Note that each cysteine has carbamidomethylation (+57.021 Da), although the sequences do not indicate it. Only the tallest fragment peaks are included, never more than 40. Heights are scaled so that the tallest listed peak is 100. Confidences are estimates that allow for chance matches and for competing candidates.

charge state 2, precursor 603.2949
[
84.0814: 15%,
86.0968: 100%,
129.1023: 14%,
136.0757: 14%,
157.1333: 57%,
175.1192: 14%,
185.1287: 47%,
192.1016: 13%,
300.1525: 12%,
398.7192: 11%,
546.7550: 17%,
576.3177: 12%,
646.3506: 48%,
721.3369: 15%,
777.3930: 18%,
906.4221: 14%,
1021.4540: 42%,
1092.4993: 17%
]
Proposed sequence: IADEMANDKAK
Chance of being right: 99%
Molecular formula: C49H84N14O19S
Calculated mass: 1204.5758 Da
Precursor error: -0.4 ppm
Intensity explained: 84%
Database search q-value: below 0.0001
Taxon: Pseudomonas aeruginosa
Peak assignments:
  84.0814 K-NH3 immonium
  86.0968 L/I immonium
  129.1023 y1-H2O+
  157.1333 a2+
  185.1287 b2+
  300.1525 b3+
  546.7550 y10++
  646.3506 y6+
  777.3930 y7+
  906.4221 y8+
  1021.4540 y9+
  1092.4993 y10+

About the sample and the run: The biological source of the sample is Pseudomonas aeruginosa PAO1. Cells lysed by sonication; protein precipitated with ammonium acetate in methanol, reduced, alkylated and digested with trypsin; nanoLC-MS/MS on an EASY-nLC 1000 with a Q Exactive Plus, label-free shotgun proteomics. Sample details: strain: PAO1; material: cell lysate; medium: iron-starvation medium. Enzyme used for proteolysis: trypsin.